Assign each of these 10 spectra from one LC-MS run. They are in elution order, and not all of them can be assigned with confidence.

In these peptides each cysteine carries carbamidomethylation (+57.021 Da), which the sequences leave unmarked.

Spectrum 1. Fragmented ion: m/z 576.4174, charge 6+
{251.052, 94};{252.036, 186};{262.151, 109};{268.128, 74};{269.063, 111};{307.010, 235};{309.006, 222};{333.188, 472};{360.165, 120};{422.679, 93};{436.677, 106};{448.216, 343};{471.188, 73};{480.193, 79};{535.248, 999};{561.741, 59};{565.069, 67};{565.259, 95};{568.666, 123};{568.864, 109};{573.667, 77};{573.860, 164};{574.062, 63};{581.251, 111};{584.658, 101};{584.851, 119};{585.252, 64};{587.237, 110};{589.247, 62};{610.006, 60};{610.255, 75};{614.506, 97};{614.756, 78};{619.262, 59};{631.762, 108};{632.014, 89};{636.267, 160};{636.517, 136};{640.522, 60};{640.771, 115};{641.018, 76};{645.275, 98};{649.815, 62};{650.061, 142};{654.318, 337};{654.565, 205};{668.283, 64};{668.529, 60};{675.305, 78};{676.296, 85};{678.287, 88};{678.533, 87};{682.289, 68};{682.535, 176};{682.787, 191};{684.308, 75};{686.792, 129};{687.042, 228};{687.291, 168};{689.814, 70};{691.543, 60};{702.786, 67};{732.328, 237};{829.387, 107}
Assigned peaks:
m/z 535.248: y5
m/z 333.188: y3
m/z 448.216: y4
m/z 682.787: b12²⁺
m/z 587.237: b10-NH3²⁺
m/z 262.151: y2
m/z 436.677: b7-NH3²⁺
m/z 480.193: b8-NH3²⁺
m/z 268.128: y5²⁺
m/z 702.786: b13-NH3²⁺
Likeliest peptide: QGYHHEHSVDSSGHSGSHHSHTTSQ(+0.98)GRSDASR
Conf.: 25%
Lower-ranked matches: Q(+0.98)GYHHEHSVDSSGHSGSHHSHTTSQGRSDASR (20%); QGYHHEHSVDSSGHSGSHHSHTTSQGRSDASR with an M+1 precursor (15%); none of these (40%)

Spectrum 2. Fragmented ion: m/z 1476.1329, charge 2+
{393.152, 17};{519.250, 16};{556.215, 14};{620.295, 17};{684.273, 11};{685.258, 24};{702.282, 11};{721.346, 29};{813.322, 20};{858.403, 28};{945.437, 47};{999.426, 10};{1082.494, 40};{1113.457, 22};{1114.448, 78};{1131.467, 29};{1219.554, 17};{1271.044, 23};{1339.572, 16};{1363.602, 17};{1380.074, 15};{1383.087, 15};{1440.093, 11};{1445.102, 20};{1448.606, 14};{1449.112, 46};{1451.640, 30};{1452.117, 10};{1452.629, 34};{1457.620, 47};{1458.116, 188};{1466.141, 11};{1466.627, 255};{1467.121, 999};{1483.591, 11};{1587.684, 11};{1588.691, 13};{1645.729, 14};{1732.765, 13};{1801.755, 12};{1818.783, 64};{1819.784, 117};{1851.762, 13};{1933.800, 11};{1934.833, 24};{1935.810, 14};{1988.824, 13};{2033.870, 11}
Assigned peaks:
m/z 1819.784: y17 M+1
m/z 1114.448: b10-NH3
m/z 1818.783: y17
m/z 945.437: y8
m/z 1082.494: y9
m/z 721.346: y6
m/z 1131.467: b10
m/z 858.403: y7
m/z 685.258: b6-NH3
m/z 1113.457: b10-H2O
m/z 1363.602: y12
m/z 1219.554: y10
m/z 620.295: y5
m/z 393.152: b4-NH3
m/z 519.250: y4
m/z 556.215: b5-NH3
m/z 1588.691: y14 M+1
m/z 1801.755: y17-NH3
m/z 1933.800: y18
m/z 1587.684: y14
m/z 702.282: b6
m/z 684.273: b6-H2O
Likeliest peptide: QGSHYEQSVDSSGHSGSHHSHTTSQER with an M+2 precursor
Conf.: 90%
Lower-ranked matches: nothing close

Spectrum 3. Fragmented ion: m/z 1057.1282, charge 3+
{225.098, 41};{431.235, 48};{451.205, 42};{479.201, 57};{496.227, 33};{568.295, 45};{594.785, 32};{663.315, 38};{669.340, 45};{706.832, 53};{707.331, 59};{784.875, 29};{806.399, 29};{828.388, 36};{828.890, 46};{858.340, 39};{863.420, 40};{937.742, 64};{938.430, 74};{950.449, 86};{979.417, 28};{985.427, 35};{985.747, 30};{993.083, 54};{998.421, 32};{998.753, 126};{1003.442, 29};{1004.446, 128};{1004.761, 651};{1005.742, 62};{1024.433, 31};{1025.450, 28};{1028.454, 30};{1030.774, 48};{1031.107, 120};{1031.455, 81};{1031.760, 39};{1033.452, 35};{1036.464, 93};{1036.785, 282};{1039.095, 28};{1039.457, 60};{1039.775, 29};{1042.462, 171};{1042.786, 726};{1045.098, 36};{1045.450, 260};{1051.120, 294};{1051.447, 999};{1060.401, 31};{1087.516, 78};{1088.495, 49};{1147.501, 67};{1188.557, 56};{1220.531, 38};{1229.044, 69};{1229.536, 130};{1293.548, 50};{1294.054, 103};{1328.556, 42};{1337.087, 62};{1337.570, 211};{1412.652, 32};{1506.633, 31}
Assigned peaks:
m/z 1229.536: y23²⁺ M+1
m/z 1294.054: y24²⁺ M+1
m/z 950.449: y9
m/z 1087.516: y10
m/z 938.430: y18²⁺
m/z 1229.044: y23²⁺
m/z 1147.501: y22²⁺
m/z 1337.087: y25²⁺
m/z 707.331: y13²⁺ M+1
m/z 1188.557: y11
m/z 706.832: y13²⁺
m/z 1293.548: y24²⁺
m/z 431.235: y4
m/z 828.890: y16²⁺ M+1
m/z 669.340: y6
m/z 568.295: y5
m/z 1328.556: y25-NH3²⁺
m/z 863.420: y8
m/z 663.315: y12²⁺
m/z 1220.531: y23-NH3²⁺
m/z 828.388: y16²⁺
m/z 1412.652: y13
m/z 594.785: y11²⁺
m/z 806.399: y7
m/z 784.875: y15²⁺
Likeliest peptide: RGSGHSEYSDSEGYSGVSHTHSGHTHGQAR with an M+2 precursor
Conf.: 99%
Lower-ranked matches: nothing close

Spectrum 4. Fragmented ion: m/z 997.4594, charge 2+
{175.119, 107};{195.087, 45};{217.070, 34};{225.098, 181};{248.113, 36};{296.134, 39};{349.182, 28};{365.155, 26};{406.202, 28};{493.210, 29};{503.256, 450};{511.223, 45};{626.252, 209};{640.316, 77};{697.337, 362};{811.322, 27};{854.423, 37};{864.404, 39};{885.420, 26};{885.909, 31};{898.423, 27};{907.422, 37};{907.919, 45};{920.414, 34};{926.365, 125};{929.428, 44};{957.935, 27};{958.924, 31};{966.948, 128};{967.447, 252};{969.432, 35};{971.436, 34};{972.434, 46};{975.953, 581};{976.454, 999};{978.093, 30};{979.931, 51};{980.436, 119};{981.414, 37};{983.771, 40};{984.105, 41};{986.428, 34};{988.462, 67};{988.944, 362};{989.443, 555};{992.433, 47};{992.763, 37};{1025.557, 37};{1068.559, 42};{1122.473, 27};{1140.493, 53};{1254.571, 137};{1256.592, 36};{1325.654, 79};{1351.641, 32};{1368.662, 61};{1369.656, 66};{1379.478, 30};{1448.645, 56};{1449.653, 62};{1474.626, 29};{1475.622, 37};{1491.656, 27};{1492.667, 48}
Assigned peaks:
m/z 989.443: precursor-NH3²⁺ M+1
m/z 503.256: y5
m/z 697.337: y7
m/z 988.944: precursor-NH3²⁺
m/z 626.252: b6
m/z 225.098: b2
m/z 926.365: b9
m/z 175.119: y1
m/z 640.316: y6
m/z 988.462: precursor-H2O²⁺
m/z 1369.656: y13 M+1
m/z 1368.662: y13
m/z 1140.493: b11
m/z 1492.667: b14 M+1
m/z 511.223: b5
m/z 1068.559: y10
m/z 296.134: b3
m/z 854.423: y8
m/z 1475.622: b14-NH3 M+1
m/z 920.414: y18-NH3²⁺
m/z 1351.641: y13-NH3
m/z 1474.626: b14-NH3
m/z 493.210: b5-H2O
m/z 349.182: y3
m/z 406.202: y4
m/z 811.322: b8
m/z 1491.656: b14
m/z 1122.473: b11-H2O
m/z 885.420: y17²⁺
m/z 365.155: b4-H2O
Likeliest peptide: HSASQDGQDTIR(+0.98)GHPGSSR
Conf.: 90%
Lower-ranked matches: nothing close

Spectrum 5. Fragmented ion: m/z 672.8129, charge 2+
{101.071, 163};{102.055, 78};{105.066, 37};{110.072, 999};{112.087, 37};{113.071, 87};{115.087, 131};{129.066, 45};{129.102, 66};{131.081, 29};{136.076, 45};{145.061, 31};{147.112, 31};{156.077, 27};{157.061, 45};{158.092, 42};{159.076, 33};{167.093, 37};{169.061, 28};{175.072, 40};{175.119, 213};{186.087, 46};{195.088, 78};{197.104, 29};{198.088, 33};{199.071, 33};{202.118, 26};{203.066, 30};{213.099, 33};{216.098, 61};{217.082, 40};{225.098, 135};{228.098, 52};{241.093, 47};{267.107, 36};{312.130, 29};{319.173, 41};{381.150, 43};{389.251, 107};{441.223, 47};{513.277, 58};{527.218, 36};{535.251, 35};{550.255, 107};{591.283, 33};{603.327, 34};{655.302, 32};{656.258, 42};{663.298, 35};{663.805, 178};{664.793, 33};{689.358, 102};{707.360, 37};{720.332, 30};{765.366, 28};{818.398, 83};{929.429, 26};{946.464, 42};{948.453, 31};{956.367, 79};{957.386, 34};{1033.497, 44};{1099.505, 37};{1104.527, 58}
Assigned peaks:
m/z 110.072: immonium H
m/z 175.119: y1
m/z 663.805: precursor-H2O²⁺
m/z 101.071: immonium Q
m/z 389.251: y3
m/z 689.358: y6
m/z 818.398: y7
m/z 956.367: b9
m/z 102.055: immonium E
m/z 216.098: int. SQ
m/z 1104.527: y10
m/z 241.093: b2
m/z 186.087: int. GQ
m/z 1033.497: y9
m/z 381.150: b4-H2O
m/z 158.092: y1-NH3
m/z 946.464: y8
m/z 656.258: b6
m/z 217.082: int. DT
m/z 112.087: immonium R-NH3
m/z 527.218: b5
m/z 213.099: a2
m/z 198.088: int. SQ-H2O
m/z 159.076: int. SA
m/z 199.071: int. DT-H2O
m/z 131.081: int. SA-CO
m/z 312.130: b3
m/z 929.429: y8-NH3
Likeliest peptide: H(+15.99)SASQEGQDTIR
Conf.: 70%
Lower-ranked matches: none of these (30%)

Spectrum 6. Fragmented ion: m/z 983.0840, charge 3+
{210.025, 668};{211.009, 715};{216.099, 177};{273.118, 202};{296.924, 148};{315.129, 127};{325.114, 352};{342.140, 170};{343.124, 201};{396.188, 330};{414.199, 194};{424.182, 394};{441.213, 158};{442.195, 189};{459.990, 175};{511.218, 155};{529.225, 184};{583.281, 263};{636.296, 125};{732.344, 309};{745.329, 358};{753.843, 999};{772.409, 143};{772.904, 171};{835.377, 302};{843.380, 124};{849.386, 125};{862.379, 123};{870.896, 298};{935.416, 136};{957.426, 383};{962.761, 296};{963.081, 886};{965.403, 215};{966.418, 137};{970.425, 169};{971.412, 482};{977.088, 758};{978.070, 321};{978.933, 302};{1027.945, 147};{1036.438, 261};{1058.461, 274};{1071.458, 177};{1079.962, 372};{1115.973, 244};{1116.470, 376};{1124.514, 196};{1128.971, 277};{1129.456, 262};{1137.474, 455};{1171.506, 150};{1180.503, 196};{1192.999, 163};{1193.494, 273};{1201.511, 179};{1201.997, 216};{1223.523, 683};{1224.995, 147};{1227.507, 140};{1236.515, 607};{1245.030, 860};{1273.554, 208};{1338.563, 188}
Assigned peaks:
m/z 753.843: y13²⁺
m/z 1245.030: y22²⁺
m/z 977.088: precursor-H2O³⁺
m/z 1236.515: y22-NH3²⁺
m/z 1137.474: y20²⁺
m/z 1079.962: y19²⁺
m/z 745.329: y13-NH3²⁺
m/z 978.933: y17²⁺
m/z 835.377: y14²⁺
m/z 870.896: y15²⁺
m/z 1128.971: y20-NH3²⁺
m/z 1193.494: y21-NH3²⁺ M+1
m/z 583.281: y10²⁺
m/z 1036.438: y18²⁺
m/z 273.118: b3
m/z 343.124: b4-NH3
m/z 442.195: b5-NH3
m/z 529.225: b6-NH3
m/z 1201.511: y21²⁺
m/z 1071.458: y19-NH3²⁺
m/z 216.099: int. SQ
m/z 342.140: b4-H2O
m/z 970.425: y17-NH3²⁺
m/z 1192.999: y21-NH3²⁺
m/z 441.213: b5-H2O
m/z 935.416: y16²⁺
m/z 636.296: y6
m/z 862.379: y15-NH3²⁺
Likeliest peptide: QGSSVSQDSDSEAYPEDSER(+0.98)RSESASR
Conf.: 50%
Lower-ranked matches: QGSSVSQDSDSEAYPEDSERR(+0.98)SESASR (40%)

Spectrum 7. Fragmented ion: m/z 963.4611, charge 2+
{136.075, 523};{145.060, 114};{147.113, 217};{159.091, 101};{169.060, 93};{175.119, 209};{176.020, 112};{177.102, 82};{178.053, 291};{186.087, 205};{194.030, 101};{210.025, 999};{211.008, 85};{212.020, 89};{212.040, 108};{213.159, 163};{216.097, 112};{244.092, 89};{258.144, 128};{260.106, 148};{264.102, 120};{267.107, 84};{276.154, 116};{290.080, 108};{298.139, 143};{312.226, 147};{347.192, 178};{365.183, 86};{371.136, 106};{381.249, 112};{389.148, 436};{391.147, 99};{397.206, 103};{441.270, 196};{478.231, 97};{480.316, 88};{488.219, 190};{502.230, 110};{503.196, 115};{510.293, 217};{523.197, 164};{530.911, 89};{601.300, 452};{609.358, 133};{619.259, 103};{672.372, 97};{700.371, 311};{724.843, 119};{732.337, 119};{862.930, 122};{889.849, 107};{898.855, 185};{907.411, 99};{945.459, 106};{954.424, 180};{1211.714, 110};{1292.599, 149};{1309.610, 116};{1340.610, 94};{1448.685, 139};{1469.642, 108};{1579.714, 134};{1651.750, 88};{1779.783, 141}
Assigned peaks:
m/z 136.075: immonium Y
m/z 601.300: b5
m/z 147.113: y1
m/z 488.219: int. LNEM
m/z 347.192: y3
m/z 1292.599: b10
m/z 1779.783: b14
m/z 1448.685: b11
m/z 1579.714: b12
m/z 258.144: y2-H2O
m/z 724.843: b11²⁺
m/z 276.154: y2
m/z 478.231: y4
Likeliest peptide: ILNEMRDQYEK(+27.99)MAEK
Conf.: 40%
Lower-ranked matches: none of these (60%)

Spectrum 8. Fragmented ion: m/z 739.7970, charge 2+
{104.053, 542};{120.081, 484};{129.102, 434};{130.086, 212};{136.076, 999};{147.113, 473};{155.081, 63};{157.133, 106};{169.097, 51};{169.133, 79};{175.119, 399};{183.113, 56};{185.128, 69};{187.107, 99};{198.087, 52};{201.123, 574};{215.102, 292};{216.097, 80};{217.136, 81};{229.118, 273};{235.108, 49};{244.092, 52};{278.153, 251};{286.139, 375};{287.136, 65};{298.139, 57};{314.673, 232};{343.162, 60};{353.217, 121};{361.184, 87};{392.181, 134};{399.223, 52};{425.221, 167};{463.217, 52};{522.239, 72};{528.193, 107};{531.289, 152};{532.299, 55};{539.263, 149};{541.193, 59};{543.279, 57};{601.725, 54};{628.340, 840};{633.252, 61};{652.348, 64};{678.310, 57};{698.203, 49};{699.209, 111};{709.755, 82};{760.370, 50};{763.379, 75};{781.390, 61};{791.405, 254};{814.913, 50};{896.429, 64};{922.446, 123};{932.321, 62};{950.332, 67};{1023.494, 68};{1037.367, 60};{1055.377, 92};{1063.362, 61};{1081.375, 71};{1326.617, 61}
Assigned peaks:
m/z 104.053: immonium M
m/z 120.081: immonium F
m/z 147.113: y1
m/z 129.102: y1-H2O
m/z 286.139: b3
m/z 215.102: b2
m/z 278.153: y2
m/z 130.086: y1-NH3
m/z 425.221: y3
m/z 539.263: y4
m/z 187.107: a2
m/z 763.379: y6-H2O
m/z 522.239: y4-NH3
m/z 652.348: y5
m/z 781.390: y6
m/z 399.223: b4
m/z 698.203: b6
Likeliest peptide: VDALMDEINFMK plus an iron(III) ion in place of three protons (+52.911 Da), site not determined
Conf.: 90%
Lower-ranked matches: nothing close

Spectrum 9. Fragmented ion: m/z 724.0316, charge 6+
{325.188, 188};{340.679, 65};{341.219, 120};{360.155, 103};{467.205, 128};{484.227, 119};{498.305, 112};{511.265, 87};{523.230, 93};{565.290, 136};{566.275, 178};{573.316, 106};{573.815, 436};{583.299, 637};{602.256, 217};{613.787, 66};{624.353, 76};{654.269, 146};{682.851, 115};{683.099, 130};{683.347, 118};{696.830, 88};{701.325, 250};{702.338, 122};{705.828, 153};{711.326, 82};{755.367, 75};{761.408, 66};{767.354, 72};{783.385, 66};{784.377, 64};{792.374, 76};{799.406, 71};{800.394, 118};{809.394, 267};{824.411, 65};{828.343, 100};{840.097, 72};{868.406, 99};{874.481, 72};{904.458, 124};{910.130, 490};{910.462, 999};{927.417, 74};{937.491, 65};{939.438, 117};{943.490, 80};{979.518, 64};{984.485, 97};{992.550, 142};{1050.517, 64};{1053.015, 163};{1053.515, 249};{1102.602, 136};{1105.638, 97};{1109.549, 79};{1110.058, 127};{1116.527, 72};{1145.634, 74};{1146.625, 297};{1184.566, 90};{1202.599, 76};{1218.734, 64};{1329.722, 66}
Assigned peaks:
m/z 910.462: y22³⁺ M+1
m/z 583.299: b5
m/z 910.130: y22³⁺
m/z 809.394: b7
m/z 1053.515: b9
m/z 602.256: int. PFDGAN
m/z 325.188: int. PNL
m/z 566.275: b5-NH3
m/z 1053.015: y17²⁺
m/z 705.828: b13²⁺
m/z 565.290: b5-H2O
m/z 467.205: b4-NH3
m/z 1110.058: y18²⁺ M+1
m/z 702.338: y17³⁺
m/z 484.227: b4
m/z 498.305: y4
m/z 360.155: int. PFD
m/z 984.485: y16²⁺
m/z 696.830: y11²⁺
m/z 511.265: int. PNLW
m/z 1109.549: y18²⁺
m/z 792.374: b7-NH3
m/z 1202.599: y19²⁺
m/z 624.353: int. PNLWL
m/z 755.367: b14²⁺
m/z 799.406: y6
m/z 761.408: int. PNLWLH
m/z 340.679: b6²⁺
m/z 1050.517: y8
Likeliest peptide: QHAFVPEPFDGANVVPNLWLHSFEVINDLNHWDHITK with an M+3 precursor
Conf.: 85%
Lower-ranked matches: none of these (15%)

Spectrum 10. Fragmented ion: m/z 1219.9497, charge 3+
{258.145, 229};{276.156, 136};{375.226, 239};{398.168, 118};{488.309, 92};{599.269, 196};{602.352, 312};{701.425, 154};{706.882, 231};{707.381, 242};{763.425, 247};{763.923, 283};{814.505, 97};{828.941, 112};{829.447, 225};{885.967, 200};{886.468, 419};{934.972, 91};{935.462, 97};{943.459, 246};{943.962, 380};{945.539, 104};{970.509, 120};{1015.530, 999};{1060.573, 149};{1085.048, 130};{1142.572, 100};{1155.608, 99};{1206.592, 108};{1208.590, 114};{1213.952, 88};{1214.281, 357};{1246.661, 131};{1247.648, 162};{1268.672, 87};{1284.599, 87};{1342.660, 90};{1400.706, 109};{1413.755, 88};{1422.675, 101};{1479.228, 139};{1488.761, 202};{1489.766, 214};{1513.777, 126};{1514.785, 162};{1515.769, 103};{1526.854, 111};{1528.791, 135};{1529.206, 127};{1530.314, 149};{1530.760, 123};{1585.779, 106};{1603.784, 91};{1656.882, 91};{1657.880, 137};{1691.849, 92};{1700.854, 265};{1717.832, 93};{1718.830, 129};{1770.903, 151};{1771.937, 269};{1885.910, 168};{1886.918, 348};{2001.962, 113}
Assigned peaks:
m/z 886.468: b15²⁺
m/z 943.962: y17²⁺ M+1
m/z 1214.281: precursor-NH3³⁺ M+1
m/z 1886.918: y17 M+1
m/z 602.352: y5
m/z 763.923: b13²⁺ M+1
m/z 1771.937: b15
m/z 763.425: b13²⁺
m/z 943.459: y17²⁺
m/z 707.381: b12²⁺ M+1
m/z 375.226: y3
m/z 706.882: b12²⁺
m/z 258.145: b2
m/z 829.447: b14²⁺ M+1
m/z 1489.766: y13 M+1
m/z 1488.761: y13
m/z 599.269: b5
m/z 1885.910: y17
m/z 701.425: y6
m/z 1060.573: y9
m/z 1657.880: b14 M+1
m/z 276.156: y2
m/z 1246.661: y10
m/z 1085.048: b19²⁺
m/z 1718.830: y15 M+1
m/z 970.509: b17²⁺
m/z 398.168: int. N(+0.98)PAN
m/z 828.941: b14²⁺
m/z 1585.779: y14-H2O
m/z 945.539: y8
m/z 814.505: y7
m/z 1717.832: y15
m/z 488.309: y4
m/z 1691.849: y30-NH3²⁺
m/z 934.972: b16²⁺
m/z 1603.784: y14
m/z 1656.882: b14
m/z 1213.952: precursor-NH3³⁺
Likeliest peptide: KEPEDGRLVQFLLMN(+0.98)PANDGGQWDMLVNIVEK with an M+1 precursor
Conf.: 75%
Lower-ranked matches: KEPEDGRLVQFLLMNPANDGGQWDMLVNIVEK with an M+2 precursor (15%)

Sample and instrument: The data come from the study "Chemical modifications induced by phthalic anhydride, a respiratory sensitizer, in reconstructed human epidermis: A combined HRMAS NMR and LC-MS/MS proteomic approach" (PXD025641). The sample was taken from Homo sapiens. Experimental condition: material: reconstructed human epidermis. The peptides come from proteins digested with trypsin. The instrument used was Q Exactive HF.